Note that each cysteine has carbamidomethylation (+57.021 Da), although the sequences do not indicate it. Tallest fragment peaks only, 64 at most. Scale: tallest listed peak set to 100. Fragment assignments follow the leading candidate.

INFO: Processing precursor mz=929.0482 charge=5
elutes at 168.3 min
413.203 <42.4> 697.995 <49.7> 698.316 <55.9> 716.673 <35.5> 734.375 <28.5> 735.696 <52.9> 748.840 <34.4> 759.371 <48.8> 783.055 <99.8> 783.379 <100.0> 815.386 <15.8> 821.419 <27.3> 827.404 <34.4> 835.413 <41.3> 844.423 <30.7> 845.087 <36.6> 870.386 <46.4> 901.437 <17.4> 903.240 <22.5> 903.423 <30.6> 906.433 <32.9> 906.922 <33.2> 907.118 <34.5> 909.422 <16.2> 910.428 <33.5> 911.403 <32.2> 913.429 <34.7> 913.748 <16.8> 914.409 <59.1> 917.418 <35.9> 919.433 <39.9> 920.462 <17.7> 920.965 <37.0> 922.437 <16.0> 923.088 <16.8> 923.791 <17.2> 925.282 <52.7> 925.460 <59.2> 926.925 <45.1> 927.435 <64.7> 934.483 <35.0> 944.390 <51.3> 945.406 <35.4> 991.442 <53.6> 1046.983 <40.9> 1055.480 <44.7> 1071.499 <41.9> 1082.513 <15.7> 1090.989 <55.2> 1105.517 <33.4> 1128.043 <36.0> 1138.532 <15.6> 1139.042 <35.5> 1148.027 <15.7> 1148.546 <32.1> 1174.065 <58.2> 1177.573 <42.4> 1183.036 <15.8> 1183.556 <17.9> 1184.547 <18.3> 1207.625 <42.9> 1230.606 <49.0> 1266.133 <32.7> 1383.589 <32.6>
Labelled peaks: {"827.404": "y7", "1105.517": "y9", "1383.589": "y11", "748.840": "y12(2+)", "870.386": "y14(2+)", "926.925": "y15(2+)", "991.442": "y16(2+)", "1055.480": "y17(2+)", "1090.989": "y18(2+)", "1183.036": "y20(2+)", "697.995": "b18(3+)", "735.696": "b19(3+)", "759.371": "b20(3+)", "1174.065": "b21(2+)", "783.055": "b21(3+)", "1230.606": "b22(2+)", "1266.133": "b23(2+)", "844.423": "b23(3+)", "1046.983": "y17-17(2+)", "1138.532": "y19-18(2+)", "1139.042": "y19-17(2+)", "909.422": "b16-17(2+)"}
Best match: KHEAFESDLAAHQDRVEQIAAIAQELNELDYYDSHNVNTR as its M+1 isotope
Assignment confidence: 0.90
Next best: nothing close
Modifications: none
Formula: C199H303N59O70
Calculated mass: 4639.1964 Da
Matched intensity: 39%
Bonds covered: 13 of 39
Protein: Alpha-actinin-4 (ACTN4, O43707)
Position in protein: 455-494
Taxon: Homo sapiens
Precursor neutral mass: 4640.205 Da (M+1 peak)

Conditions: Taxonomy: Homo sapiens. Experimental condition: material: colon mucosal biopsy (sigmoid colon); clinical group: healthy; treatment: RNAlater; time: 0 min before stabilization; method: label-free nanoLC-MS/MS, Q Exactive Plus, positive HCD. The digest was prepared with trypsin. For these spectra the fragmentation method was HCD.